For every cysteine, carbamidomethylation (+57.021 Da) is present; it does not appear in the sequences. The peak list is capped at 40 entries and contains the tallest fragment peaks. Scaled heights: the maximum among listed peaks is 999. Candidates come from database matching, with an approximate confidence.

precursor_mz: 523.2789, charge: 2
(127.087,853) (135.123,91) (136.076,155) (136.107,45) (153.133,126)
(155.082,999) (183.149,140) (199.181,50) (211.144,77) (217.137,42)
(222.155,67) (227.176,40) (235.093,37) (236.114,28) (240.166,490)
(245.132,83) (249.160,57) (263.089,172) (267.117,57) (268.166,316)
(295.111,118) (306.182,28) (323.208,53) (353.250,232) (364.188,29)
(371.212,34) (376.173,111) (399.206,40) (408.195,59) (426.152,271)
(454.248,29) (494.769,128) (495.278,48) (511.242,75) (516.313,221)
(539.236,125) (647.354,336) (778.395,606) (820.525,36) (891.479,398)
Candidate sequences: {"GPLMMYISK[Label:13C(6)]": "99%"}
Chemical formula: C41[13C]6H78N10O12S2
Precursor mass error: -1.0 ppm
Intensity explained: 94%
Cleavages seen: 8 of 8
Source protein: Elongation factor 2 (EEF2, P13639)
Residues: 392-400
Precursor neutral mass: 1044.543 Da
Fragment annotation:
(127.087,853)[a(2)] (135.123,91)[y(1)-H2O] (136.076,155)[imm. Y] (136.107,45)[y(1)-NH3] (153.133,126)[y(1)]
(155.082,999)[b(2)] (183.149,140)[PL-CO internal] (199.181,50)[?] (211.144,77)[PL internal] (217.137,42)[LM-CO internal]
(222.155,67)[y(2)-H2O] (227.176,40)[?] (235.093,37)[MM-CO internal] (236.114,28)[?] (240.166,490)[y(2)]
(245.132,83)[LM internal] (249.160,57)[?] (263.089,172)[MM internal] (267.117,57)[MY-CO internal] (268.166,316)[b(3)]
(295.111,118)[MY internal] (306.182,28)[?] (323.208,53)[?] (353.250,232)[y(3)] (364.188,29)[YIS internal]
(371.212,34)[a(4)] (376.173,111)[LMM internal] (399.206,40)[b(4)] (408.195,59)[MYI internal] (426.152,271)[MMY internal]
(454.248,29)[?] (494.769,128)[y(8)²⁺] (495.278,48)[y(8)²⁺+i] (511.242,75)[?] (516.313,221)[y(4)]
(539.236,125)[LMMY internal] (647.354,336)[y(5)] (778.395,606)[y(6)] (820.525,36)[?] (891.479,398)[y(7)]

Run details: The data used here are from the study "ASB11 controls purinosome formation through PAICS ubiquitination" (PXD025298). In terms of species, the sample is from Homo sapiens. Sample details: material: kidney cells; treatment: proteasome inhibitor MG132; dose: 1 mM; time: 16 hours; medium: SILAC DMEM with 10% dialyzed fetal bovine serum; extract: K-ε-GG ubiquitin remnant peptide enrichment; method: SILAC (heavy Arg10/Lys6 vs light), Orbitrap Elite; silac mix: ASB11 overexpression (heavy) vs empty vector (light). Proteins were digested with trypsin. Acquired with HCD fragmentation.